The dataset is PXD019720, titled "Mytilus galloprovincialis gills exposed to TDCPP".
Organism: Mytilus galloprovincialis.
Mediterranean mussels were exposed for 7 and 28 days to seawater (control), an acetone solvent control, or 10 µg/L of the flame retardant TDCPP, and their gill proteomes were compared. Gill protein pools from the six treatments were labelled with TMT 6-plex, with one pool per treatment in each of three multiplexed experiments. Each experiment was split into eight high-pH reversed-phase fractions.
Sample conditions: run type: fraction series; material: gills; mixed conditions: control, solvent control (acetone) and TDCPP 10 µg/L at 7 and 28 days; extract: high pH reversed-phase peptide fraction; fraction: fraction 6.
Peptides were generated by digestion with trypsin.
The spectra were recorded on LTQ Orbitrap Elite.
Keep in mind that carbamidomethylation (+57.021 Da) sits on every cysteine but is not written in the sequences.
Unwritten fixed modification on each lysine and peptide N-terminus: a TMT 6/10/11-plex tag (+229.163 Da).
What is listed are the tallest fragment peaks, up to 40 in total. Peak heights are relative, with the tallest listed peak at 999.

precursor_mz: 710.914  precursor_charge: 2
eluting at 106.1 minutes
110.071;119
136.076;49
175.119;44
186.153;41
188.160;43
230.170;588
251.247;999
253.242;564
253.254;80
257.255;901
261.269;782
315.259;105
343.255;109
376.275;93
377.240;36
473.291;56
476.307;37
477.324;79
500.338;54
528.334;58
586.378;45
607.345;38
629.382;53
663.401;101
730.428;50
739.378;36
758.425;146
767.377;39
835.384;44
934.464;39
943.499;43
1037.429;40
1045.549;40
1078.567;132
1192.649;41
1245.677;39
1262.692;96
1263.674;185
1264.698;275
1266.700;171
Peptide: IGQTEWTK
Confidence: 90%
Alternative assignments: none found
Molecular formula: C59[13C]8H107N13[15N]2O18; Bonds covered: 6 of 7; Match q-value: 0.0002; Protein match: Calpain catalytic domain-containing protein (MGAL_10B081307, A0A8B6CDB4); Protein positions: 134-141; Species: Mytilus galloprovincialis; Observed mass: 1419.813 Da; Order not shown by the fragments: G2-Q3
What each peak is:
110.071;119 [?]
136.076;49 [?]
175.119;44 [?]
186.153;41 [?]
188.160;43 [?]
230.170;588 [cleaved tag]
251.247;999 [?]
253.242;564 [?]
253.254;80 [?]
257.255;901 [?]
261.269;782 [?]
315.259;105 [a1]
343.255;109 [b1]
376.275;93 [y1]
377.240;36 [?]
473.291;56 [?]
476.307;37 [?]
477.324;79 [y2]
500.338;54 [a3]
528.334;58 [b3]
586.378;45 [?]
607.345;38 [?]
629.382;53 [b4]
663.401;101 [y3]
730.428;50 [a5]
739.378;36 [?]
758.425;146 [b5]
767.377;39 [?]
835.384;44 [?]
934.464;39 [?]
943.499;43 [?]
1037.429;40 [?]
1045.549;40 [b7]
1078.567;132 [y7]
1192.649;41 [?]
1245.677;39 [?]
1262.692;96 [?]
1263.674;185 [?]
1264.698;275 [?]
1266.700;171 [?]